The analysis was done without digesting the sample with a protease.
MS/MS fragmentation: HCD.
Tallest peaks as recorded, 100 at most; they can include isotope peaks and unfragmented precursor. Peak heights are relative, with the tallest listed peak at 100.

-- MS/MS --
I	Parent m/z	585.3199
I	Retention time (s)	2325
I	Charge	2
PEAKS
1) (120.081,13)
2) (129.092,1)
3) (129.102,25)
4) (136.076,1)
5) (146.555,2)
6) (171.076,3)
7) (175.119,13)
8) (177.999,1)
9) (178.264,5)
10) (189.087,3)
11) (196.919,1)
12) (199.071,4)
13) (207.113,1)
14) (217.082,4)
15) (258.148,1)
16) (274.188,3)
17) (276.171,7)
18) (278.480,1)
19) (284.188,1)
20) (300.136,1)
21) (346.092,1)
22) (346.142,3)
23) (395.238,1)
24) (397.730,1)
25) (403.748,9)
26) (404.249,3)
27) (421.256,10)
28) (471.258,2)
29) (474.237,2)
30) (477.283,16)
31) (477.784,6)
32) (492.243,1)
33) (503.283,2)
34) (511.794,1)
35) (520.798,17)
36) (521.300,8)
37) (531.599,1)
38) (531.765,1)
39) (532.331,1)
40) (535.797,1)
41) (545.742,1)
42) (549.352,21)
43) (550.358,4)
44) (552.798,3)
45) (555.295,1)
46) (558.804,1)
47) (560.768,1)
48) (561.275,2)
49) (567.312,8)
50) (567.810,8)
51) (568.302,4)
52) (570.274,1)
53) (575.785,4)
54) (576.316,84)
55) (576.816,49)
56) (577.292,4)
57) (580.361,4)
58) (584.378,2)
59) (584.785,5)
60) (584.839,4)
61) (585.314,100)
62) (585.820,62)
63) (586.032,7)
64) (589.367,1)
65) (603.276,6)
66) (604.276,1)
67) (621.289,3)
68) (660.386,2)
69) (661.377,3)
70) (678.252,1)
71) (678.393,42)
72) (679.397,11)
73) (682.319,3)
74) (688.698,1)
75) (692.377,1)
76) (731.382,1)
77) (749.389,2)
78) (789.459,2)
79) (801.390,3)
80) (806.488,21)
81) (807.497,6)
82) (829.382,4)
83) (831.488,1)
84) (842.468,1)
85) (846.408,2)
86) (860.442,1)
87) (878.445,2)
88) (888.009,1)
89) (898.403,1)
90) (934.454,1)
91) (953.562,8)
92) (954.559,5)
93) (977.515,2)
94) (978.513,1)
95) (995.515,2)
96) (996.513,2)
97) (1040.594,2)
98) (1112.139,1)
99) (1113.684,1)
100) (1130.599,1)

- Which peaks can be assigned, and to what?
  175.119 = y1+ +R, 274.188 = y2+ +V, 421.256 = y3+ +F, 549.352 = y4+ +K, 678.393 = y5+ +E, 806.488 = y6+ +K, 403.748 = y6++, 953.562 = y7+ +F, 477.283 = y7++, 1040.594 = y8+ +S, 520.798 = y8++, 217.082 = b2+ +ES, 492.243 = b4+ +FK, 621.289 = b5+ +E, 749.389 = b6+ +K, 995.515 = b8+ +FV, 532.331 = y4-NH3+, 660.386 = y5-H2O+, 789.459 = y6-NH3+, 395.238 = y6-NH3++, 511.794 = y8-H2O++, 199.071 = b2-H2O+, 346.142 = b3-H2O+, 474.237 = b4-H2O+, 603.276 = b5-H2O+, 878.445 = b7-H2O+, 977.515 = b8-H2O+, 189.087 = a2+, 576.316 = p-H2O++, 258.148 = int(KE), 276.171 = int(FK), 120.081 = F immonium, 404.249 = y6++ isotope, 477.784 = y7++ isotope, 521.300 = y8++ isotope, 550.358 = y4+ isotope, 576.816 = p-H2O++ isotope, 604.276 = b5-H2O+ isotope, 679.397 = y5+ isotope, 807.497 = y6+ isotope, 954.559 = y7+ isotope, 978.513 = b8-H2O+ isotope, 996.513 = b8+ isotope

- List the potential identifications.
  - ESFKEKFVR, near certain